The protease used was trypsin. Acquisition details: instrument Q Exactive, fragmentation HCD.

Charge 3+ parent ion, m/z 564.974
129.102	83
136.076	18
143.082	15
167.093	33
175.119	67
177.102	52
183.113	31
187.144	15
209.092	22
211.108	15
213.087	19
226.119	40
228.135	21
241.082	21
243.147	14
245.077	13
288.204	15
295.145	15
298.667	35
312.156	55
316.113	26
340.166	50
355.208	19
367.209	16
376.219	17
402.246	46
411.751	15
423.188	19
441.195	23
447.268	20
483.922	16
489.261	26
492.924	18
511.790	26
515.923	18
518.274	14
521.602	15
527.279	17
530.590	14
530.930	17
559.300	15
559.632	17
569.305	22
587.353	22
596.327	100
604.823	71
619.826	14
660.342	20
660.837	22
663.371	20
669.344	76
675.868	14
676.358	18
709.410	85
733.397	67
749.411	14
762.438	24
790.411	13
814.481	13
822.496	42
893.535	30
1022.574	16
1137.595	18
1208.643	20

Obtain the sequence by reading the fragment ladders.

In neutral form, the 3+ precursor at m/z 564.974 has a mass of 1691.900 Da.

y fragments, read from the C-terminus, starting with one water and one proton (19.018):
y1 175.119: +156.101 = R
y2 288.204: +113.085 = L/I
y3 402.246: +114.042 = N
y4 596.327: +194.081 = H(+57.02)
y5 709.410: +113.083 = L/I
y6 822.496: +113.086 = L/I
y7 893.535: +71.039 = A
y8 1022.574: +129.039 = E
y9 1137.595: +115.021 = D
y10 1208.643: +71.048 = A
From: last y ion; to: whole peptide (MH+); difference: 484.26 = a gap (residues unknown)

From these steps alone: [484.26]ADEALLH[Carbamidomethyl]NLR. Leu and Ile weigh the same, so both are written L.

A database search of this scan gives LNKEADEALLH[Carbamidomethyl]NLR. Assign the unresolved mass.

The gap of 484.26 is LNKE, calculated 484.265.
Calculated mass 1691.895 Da; observed 1691.900 Da.

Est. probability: 90%
Ion assignments:
175.119	y1
211.108	b2-NH3
228.135	b2
243.147	internal NK
245.077	internal DE
288.204	y2
298.667	y4^2+
316.113	internal EAD
355.208	y5^2+
402.246	y3
411.751	y6^2+
447.268	y7^2+
489.261	y12^3+
511.790	y8^2+
527.279	y13^3+
559.300	parent-NH3^3+
559.632	parent-NH3^3+ isotope
569.305	y9^2+
596.327	y4
604.823	y10^2+
660.342	y11-H2O^2+
660.837	y11-NH3^2+
669.344	y11^2+
709.410	y5
733.397	y12^2+
790.411	y13^2+
822.496	y6
893.535	y7
1022.574	y8
1137.595	y9
1208.643	y10